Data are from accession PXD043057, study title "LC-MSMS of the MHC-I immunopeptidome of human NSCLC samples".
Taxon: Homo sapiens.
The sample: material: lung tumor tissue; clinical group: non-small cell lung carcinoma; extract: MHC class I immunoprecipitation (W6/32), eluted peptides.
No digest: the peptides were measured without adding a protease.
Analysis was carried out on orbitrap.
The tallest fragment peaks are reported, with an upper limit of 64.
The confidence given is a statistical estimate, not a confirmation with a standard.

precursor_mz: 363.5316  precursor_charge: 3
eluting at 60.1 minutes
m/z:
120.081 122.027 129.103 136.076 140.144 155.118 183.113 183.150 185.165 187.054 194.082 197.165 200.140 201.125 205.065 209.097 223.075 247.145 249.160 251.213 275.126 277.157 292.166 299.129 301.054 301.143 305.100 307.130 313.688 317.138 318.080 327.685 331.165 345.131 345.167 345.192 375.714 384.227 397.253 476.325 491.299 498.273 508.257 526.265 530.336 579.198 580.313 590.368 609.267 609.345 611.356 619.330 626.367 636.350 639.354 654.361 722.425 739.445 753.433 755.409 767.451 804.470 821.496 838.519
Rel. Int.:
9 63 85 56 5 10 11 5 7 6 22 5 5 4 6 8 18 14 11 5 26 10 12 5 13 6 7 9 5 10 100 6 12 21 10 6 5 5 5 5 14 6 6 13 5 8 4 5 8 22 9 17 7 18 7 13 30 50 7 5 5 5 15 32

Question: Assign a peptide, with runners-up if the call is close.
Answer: KAYKYIVTC
Match probability: 99%
Close rivals: none found

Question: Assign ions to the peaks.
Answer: 122.027 is y1, 223.075 is y2, 200.140 is b2, 491.299 is b4, 654.361 is b5, 327.685 is b5²⁺, 767.451 is b6, 384.227 is b6²⁺, 205.065 is y2-H2O, 183.113 is b2-NH3, 345.192 is b3-H2O, 636.350 is b5-H2O, 375.714 is b6-NH3²⁺, 626.367 is a5, 526.265 is int(AYKY), 136.076 is imm Y

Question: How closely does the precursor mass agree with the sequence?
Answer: With a calculated m/z of 363.5318, the error comes to -0.6 ppm.